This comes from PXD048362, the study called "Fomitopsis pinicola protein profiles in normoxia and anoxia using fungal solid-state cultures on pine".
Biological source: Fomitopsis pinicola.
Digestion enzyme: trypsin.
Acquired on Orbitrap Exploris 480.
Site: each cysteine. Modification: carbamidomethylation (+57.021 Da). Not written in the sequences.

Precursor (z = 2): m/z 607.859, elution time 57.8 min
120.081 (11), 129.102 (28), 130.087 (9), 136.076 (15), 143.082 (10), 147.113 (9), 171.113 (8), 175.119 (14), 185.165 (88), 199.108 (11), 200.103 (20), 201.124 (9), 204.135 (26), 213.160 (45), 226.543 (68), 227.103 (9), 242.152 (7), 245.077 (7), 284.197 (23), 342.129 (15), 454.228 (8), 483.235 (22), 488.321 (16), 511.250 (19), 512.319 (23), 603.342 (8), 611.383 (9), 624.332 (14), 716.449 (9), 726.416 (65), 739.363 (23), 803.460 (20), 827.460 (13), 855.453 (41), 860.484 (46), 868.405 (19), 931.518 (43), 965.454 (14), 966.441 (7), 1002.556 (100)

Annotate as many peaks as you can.
  175.119 y1 +R
  488.321 y4 +TIV
  603.342 y5 +D
  803.460 y7 +SL
  860.484 y8 +G
  931.518 y9 +A
  1002.556 y10 +A
  213.160 b2 +LV
  284.197 b3 +A
  185.165 a2
  143.082 internal-AA
  171.113 internal-VA
  200.103 internal-AAG
  201.124 internal-SL
  242.152 internal-VAA

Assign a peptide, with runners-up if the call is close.
LVAAGSLDTIVR [0.99]
Likely interfering peptide: LRLEVDEPEDLGSYGK [z=3] - y1 147.113, y2 204.135, y4 454.228, y5 511.250, b4 512.319, b5 611.383, y6 624.332, b6 726.416, y7 739.363, b7 855.453, y8 868.405, y9 965.454